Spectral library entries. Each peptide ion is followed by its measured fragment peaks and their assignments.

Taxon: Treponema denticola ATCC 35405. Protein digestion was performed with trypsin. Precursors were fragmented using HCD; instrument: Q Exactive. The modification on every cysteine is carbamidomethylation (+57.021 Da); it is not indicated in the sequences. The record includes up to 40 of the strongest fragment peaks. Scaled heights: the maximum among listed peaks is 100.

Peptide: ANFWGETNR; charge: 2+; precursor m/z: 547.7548
120.081(52) (imm(F))
129.103(17)
130.065(6)
130.086(6)
132.081(6)
136.076(38)
141.066(22)
147.113(11)
158.093(13) (a(2))
159.092(31) (imm(W))
162.092(7)
169.061(27) (b(2)-NH3)
173.129(7)
175.087(17)
175.119(29) (y(1))
186.088(70) (b(2))
187.071(5) (int(GE))
187.088(5)
216.097(5) (int(TN))
234.125(7)
255.109(5)
261.161(6)
265.118(18)
272.136(9) (y(2)-NH3)
288.136(13)
293.113(16)
306.160(11)
333.155(7) (b(3))
356.157(5)
373.186(7) (y(3)-NH3)
390.208(21) (y(3))
419.241(14)
474.214(11)
519.251(8) (y(4))
559.249(8) (y(5)-NH3)
576.274(100) (y(5))
590.315(7)
745.325(5) (y(6)-NH3)
762.354(53) (y(6))
909.422(18) (y(7))
Probability correct: 99%

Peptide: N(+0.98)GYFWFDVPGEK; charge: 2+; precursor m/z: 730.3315
120.081(22) (imm(F))
129.102(6) (y(1)-H2O)
130.087(3) (y(1)-NH3)
136.076(100) (imm(Y))
145.061(2) (a(2))
147.113(5) (y(1))
155.082(7) (int(PG))
159.092(13) (imm(W))
173.056(4) (b(2))
175.087(8)
230.078(3)
240.135(3)
256.129(2)
258.145(5) (y(2)-H2O)
263.103(3) (int(FD))
275.103(3)
276.156(5) (y(2))
283.144(6) (int(YF-CO))
284.124(20) (int(PGE))
289.133(2)
290.114(5)
291.097(6)
302.135(5)
306.160(10) (int(FW-CO))
308.124(11) (a(3))
311.139(2) (int(YF))
333.177(11) (y(3))
334.153(10) (int(FW))
336.119(13) (b(3))
412.219(7) (y(4)-H2O)
430.230(95) (y(4))
432.156(6)
449.182(9) (int(WFD))
455.193(8)
511.288(2) (y(5)-H2O)
529.299(13) (y(5))
596.250(3) (int(FWFD))
644.325(5) (y(6))
791.394(11) (y(7))
977.474(6) (y(8))
Probability correct: 98%